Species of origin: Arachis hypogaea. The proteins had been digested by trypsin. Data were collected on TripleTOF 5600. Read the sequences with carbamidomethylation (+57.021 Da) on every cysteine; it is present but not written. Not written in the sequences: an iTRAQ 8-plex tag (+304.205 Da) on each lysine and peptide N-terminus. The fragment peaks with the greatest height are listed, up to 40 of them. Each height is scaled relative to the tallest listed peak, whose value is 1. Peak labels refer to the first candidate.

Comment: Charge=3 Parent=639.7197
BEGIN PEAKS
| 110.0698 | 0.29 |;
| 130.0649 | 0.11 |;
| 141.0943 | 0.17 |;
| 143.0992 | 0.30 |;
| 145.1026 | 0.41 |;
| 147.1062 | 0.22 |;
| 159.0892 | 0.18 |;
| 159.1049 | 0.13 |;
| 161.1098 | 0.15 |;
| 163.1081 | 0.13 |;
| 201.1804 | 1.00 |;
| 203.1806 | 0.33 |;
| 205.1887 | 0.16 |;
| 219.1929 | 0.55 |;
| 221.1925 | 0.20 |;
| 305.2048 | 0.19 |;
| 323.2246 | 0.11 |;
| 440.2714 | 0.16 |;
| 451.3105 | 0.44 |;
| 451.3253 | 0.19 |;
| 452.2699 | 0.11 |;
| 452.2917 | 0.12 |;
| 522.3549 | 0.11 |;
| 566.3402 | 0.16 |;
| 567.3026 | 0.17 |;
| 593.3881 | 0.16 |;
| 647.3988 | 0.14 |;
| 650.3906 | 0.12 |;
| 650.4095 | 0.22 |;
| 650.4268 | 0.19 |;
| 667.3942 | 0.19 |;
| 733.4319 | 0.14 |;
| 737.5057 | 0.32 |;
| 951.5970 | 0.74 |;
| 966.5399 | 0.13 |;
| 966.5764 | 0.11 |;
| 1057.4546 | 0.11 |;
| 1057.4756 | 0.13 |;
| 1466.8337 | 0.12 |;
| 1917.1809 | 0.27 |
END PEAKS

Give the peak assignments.
159.0892 imm(W) | 451.3105 y(1) | 566.3402 y(2) | 667.3942 y(3) | 737.5057 b(1) | 951.5970 b(3) | 966.5399 y(5) | 1466.8337 b(7)

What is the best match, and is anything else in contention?
KVDWLTDK (99%)